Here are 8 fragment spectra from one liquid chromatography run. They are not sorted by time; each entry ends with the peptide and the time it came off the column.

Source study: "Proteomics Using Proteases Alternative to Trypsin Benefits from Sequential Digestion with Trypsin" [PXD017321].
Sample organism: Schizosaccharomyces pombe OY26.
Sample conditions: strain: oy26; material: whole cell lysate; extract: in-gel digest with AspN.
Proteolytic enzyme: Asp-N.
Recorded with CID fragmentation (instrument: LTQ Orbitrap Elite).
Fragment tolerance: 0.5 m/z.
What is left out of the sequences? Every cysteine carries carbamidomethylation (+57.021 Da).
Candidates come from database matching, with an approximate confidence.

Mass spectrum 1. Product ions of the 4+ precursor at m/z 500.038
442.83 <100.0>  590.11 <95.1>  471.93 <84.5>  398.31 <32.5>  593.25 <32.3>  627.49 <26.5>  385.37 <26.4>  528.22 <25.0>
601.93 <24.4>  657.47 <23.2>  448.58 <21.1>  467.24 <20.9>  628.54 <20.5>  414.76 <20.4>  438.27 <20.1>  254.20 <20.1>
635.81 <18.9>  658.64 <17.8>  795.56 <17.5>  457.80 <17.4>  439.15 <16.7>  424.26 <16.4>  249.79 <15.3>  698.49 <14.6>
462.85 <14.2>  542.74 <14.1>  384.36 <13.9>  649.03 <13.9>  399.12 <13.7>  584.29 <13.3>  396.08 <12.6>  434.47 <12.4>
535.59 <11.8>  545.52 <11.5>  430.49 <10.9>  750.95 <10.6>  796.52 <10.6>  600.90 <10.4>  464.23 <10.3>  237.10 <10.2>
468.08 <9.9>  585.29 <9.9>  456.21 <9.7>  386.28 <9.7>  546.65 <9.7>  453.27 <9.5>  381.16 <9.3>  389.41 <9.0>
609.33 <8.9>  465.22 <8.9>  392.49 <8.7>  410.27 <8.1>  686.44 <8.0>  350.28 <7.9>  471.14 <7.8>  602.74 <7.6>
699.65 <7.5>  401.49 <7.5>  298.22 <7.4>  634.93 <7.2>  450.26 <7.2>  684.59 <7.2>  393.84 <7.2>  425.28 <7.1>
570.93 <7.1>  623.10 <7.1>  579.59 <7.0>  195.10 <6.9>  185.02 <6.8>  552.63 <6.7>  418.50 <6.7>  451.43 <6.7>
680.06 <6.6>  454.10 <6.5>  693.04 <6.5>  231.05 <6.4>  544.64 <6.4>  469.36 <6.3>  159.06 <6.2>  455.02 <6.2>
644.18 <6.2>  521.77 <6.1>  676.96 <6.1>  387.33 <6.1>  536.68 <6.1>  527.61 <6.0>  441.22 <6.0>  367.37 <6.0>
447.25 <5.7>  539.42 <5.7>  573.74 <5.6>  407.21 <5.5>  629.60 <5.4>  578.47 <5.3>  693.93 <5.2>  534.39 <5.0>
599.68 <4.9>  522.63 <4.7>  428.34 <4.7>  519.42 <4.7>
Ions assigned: 401.49 (y3); 627.49 (y5); 698.49 (y6); 795.56 (y7); 398.31 (y7^2); 649.03 (y11^2); 590.11 (y14^3); 231.05 (b2); 601.93 (b9^2); 384.36 (y3-NH3); 593.25 (b9-H2O^2 or b9-NH3^2); 699.65 (y6 iso1)
Ranked matches:
1. DDWKRIFKLPAEPRLL - 99%
RT: 93.9 min

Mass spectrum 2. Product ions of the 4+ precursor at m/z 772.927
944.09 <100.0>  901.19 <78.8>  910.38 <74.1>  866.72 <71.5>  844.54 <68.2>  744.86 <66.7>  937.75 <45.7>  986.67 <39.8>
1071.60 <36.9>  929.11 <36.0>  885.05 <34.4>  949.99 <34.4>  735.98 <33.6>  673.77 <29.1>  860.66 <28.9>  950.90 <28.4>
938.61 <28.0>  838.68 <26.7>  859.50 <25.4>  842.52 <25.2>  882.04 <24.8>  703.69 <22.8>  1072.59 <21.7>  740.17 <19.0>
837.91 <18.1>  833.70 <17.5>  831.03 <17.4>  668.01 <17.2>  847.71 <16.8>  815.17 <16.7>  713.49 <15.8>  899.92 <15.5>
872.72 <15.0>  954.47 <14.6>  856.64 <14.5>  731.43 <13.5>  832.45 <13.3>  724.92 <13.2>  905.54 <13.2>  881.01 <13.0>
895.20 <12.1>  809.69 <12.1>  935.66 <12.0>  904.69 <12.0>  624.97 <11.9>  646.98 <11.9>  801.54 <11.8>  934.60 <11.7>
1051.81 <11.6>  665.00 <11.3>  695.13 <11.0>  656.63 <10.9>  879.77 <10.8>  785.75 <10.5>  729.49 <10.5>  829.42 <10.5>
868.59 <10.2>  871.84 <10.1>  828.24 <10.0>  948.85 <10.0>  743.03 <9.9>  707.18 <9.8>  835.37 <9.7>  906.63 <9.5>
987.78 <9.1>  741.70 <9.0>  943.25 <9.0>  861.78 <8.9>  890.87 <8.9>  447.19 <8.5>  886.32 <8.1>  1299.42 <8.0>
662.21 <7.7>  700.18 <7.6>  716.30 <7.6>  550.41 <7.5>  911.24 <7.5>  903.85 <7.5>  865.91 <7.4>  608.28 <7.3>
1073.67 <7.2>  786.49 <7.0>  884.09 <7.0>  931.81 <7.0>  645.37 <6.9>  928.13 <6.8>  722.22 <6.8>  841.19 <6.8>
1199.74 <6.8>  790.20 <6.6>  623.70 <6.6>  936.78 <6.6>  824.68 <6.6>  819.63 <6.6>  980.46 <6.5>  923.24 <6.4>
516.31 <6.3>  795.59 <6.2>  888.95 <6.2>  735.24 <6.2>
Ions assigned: 550.41 (y5); 646.98 (y12^2); 703.69 (y13^2); 881.01 (y16^2); 859.50 (b7); 1071.60 (b9); 1199.74 (b10); 665.00 (b11^2); 842.52 (b14^2 or b7-NH3); 1072.59 (b9 iso1)
Ranked matches:
1. DLFIRITPDKENKILSIRDTGIGMTKN - 99%
RT: 86.0 min

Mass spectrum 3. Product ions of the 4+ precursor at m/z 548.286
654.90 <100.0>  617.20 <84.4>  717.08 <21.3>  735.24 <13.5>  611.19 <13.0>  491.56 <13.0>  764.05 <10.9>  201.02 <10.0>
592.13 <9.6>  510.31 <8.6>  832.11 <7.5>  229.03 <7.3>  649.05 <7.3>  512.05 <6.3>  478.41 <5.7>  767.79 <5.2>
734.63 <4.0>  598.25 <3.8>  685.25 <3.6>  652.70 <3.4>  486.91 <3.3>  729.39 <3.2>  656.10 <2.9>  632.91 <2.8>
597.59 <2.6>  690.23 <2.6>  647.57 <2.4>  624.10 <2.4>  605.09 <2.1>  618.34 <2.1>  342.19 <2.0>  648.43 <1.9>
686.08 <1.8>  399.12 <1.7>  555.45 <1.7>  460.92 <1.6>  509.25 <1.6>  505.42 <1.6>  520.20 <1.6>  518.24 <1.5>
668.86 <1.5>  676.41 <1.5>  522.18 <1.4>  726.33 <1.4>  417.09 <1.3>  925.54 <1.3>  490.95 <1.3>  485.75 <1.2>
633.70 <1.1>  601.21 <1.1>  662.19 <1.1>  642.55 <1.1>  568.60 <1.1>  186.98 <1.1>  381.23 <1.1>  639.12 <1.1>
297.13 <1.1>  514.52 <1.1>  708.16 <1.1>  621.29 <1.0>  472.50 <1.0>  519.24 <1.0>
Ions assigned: 597.59 (y11^2); 632.91 (y12^2); 717.08 (y14^2); 478.41 (y14^3); 512.05 (y15^3); 832.11 (y16^2); 598.25 (y17^3); 617.20 (y18^3); 654.90 (y19^3); 229.03 (b2); 611.19 (y18-H2O^3); 510.31 (b5-H2O); 201.02 (a2); 592.13 (y17-H2O^3 or b12-NH3^2)
Ranked matches:
1. DLLGEETPAATTTEKKTAASR - 99%
RT: 55.2 min

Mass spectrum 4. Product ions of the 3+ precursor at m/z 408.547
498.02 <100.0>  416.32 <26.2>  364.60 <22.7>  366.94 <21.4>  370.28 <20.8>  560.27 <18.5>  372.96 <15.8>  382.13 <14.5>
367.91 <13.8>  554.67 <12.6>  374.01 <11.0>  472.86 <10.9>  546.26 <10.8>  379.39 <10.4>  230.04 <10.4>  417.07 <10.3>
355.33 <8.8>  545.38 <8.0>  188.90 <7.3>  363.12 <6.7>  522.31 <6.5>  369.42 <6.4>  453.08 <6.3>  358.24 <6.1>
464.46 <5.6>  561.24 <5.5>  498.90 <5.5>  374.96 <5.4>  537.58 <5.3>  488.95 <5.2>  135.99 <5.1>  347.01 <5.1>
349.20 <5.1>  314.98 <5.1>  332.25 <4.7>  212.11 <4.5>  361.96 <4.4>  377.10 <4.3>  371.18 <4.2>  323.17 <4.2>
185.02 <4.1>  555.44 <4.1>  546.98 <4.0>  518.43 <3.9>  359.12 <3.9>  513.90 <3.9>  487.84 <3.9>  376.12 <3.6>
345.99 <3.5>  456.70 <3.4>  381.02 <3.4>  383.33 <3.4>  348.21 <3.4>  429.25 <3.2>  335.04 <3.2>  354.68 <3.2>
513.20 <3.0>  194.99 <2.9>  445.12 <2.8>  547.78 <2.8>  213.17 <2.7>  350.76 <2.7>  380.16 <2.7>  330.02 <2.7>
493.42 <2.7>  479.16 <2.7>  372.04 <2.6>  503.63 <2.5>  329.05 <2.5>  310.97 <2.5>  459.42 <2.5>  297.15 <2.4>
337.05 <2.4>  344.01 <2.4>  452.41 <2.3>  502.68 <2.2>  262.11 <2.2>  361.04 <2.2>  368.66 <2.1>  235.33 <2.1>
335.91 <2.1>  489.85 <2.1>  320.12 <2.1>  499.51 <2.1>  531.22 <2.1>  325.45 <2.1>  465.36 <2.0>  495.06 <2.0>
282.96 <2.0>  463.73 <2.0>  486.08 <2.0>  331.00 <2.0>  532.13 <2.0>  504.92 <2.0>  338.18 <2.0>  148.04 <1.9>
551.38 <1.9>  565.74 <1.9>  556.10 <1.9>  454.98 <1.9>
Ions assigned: 262.11 (y2); 546.26 (y4); 366.94 (y5^2); 416.32 (y6^2); 498.02 (y7^2); 554.67 (y8^2); 370.28 (y8^3); 230.04 (b2); 560.27 (b8^2); 472.86 (b7-H2O^2)
Ranked matches:
1. DNYVWKRRS - 99%
RT: 39.5 min

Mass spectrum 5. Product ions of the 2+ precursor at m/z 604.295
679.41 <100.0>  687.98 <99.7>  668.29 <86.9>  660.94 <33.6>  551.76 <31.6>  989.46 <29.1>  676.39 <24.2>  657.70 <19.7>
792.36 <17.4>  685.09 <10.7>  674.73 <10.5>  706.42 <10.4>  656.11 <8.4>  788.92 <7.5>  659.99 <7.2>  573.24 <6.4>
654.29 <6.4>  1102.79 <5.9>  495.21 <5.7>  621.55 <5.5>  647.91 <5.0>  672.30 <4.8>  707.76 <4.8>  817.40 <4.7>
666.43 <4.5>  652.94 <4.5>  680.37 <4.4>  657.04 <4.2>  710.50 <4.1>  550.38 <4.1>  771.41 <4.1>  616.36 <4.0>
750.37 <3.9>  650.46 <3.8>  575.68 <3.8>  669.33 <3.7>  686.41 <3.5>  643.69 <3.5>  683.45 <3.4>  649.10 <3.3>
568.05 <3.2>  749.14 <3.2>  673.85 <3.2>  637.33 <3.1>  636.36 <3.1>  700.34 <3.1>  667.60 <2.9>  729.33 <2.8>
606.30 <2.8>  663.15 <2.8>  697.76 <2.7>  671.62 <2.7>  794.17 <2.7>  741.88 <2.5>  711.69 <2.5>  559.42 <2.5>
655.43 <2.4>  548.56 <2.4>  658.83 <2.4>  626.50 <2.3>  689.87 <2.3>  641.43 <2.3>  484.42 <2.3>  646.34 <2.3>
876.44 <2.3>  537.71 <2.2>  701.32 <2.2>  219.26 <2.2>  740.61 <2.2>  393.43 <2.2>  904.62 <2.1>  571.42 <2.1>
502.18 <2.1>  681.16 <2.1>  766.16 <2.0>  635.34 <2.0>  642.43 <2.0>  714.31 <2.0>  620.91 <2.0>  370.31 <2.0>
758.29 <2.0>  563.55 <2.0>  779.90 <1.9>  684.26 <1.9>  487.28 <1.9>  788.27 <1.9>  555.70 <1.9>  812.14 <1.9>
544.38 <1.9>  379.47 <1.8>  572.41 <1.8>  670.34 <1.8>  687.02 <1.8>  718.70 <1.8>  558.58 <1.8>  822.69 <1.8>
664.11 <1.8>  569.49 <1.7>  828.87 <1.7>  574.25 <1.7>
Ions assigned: 219.26 (y2); 495.21 (y4); 706.42 (y6); 502.18 (b5); 616.36 (b6); 876.44 (b8); 989.46 (b9); 817.40 (y7-H2O)
Ranked matches:
1. DGISENPYIIS - 99%
RT: 95.3 min

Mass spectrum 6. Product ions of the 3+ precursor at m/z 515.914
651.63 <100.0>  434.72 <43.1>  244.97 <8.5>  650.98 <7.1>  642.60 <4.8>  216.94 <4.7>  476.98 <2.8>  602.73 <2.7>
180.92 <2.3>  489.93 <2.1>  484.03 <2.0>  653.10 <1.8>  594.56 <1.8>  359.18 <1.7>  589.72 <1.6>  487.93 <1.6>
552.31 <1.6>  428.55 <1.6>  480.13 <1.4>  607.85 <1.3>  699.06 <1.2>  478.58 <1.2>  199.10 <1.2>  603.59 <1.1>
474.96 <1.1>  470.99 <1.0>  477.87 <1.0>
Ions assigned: 602.73 (y11^2); 651.63 (y12^2); 434.72 (y12^3); 244.97 (b2); 216.94 (a2)
Ranked matches:
1. DEPTEEEIKKGEAA - 99%
RT: 48.0 min

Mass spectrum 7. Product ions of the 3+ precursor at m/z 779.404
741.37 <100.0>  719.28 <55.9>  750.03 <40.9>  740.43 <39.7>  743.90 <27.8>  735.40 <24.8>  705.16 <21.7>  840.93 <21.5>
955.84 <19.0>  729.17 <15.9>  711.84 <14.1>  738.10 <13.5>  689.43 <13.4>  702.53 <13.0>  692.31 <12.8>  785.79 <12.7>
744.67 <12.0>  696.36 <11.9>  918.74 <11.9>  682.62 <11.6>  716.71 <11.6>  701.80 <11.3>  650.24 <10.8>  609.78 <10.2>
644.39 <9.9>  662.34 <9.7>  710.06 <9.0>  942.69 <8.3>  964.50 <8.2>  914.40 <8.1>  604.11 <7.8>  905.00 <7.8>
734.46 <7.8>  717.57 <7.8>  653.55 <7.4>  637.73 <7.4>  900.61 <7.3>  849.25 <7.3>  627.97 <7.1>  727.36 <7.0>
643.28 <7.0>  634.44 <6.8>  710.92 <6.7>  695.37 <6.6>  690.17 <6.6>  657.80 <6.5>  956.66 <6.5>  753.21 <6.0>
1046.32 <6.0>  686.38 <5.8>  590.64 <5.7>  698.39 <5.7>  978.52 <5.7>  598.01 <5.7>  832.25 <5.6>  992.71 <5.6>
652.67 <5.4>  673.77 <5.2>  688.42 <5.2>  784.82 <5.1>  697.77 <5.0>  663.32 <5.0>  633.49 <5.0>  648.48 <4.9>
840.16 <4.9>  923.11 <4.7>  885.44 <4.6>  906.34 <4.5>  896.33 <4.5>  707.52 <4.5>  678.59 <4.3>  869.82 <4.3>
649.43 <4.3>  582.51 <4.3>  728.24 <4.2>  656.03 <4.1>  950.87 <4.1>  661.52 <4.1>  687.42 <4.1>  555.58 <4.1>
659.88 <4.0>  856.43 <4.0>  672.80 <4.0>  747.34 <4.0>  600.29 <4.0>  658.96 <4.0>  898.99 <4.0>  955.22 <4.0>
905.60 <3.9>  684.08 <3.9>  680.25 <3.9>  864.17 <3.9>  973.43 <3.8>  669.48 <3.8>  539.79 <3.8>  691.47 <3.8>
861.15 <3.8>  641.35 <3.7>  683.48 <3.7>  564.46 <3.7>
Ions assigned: 741.37 (y20^3); 662.34 (b12^2); 719.28 (b13^2); 914.40 (b16^2); 964.50 (b17^2); 750.03 (b20^3); 710.06 (b13-H2O^2); 609.78 (b11-H2O^2 or b16^3); 840.93 (y15^2 or b15^2)
Ranked matches:
1. DLRLTGRHETGSIDKFTYGVA - 99%
RT: 70.5 min

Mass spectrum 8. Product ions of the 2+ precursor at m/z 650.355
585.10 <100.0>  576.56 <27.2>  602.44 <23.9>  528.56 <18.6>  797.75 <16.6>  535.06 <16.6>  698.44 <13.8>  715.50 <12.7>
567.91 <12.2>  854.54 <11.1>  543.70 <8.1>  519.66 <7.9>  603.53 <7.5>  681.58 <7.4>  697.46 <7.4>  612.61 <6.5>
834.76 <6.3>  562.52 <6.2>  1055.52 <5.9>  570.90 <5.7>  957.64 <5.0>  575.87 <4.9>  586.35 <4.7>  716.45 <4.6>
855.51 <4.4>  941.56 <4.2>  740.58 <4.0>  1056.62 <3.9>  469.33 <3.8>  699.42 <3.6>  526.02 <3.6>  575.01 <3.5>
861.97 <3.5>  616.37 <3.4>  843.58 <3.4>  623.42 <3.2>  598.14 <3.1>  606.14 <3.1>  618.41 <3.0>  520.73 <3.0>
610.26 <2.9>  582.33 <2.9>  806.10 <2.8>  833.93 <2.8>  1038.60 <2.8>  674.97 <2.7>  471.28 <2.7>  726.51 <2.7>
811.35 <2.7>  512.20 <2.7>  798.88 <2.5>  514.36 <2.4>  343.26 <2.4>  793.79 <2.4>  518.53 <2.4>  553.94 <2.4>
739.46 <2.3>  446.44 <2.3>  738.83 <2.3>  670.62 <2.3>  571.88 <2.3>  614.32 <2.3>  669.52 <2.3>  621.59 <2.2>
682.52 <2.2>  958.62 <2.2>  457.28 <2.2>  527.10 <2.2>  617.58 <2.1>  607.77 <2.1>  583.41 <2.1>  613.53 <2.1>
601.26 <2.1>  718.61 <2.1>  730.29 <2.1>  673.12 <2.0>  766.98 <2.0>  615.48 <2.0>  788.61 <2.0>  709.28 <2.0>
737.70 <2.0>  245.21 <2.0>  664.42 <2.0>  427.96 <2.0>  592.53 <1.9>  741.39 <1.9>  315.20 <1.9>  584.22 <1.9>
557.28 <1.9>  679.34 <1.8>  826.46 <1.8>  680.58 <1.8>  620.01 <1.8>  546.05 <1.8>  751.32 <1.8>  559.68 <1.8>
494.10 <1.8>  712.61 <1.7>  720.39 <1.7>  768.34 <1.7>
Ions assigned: 245.21 (y2); 446.44 (y4); 602.44 (y5); 715.50 (y6); 843.58 (y7); 957.64 (y8); 543.70 (y9^2); 343.26 (b3); 457.28 (b4); 698.44 (b6); 854.54 (b7); 941.56 (b8); 1055.52 (b9); 528.56 (b9^2); 585.10 (b10^2); 697.46 (y6-H2O); 1038.60 (b9-NH3); 603.53 (y5 iso1); 699.42 (b6 iso1); 716.45 (y6 iso1); 855.51 (b7 iso1); 958.62 (y8 iso1); 1056.62 (b9 iso1)
Ranked matches:
1. DVQNQIRSNLL - 99%
RT: 79.5 min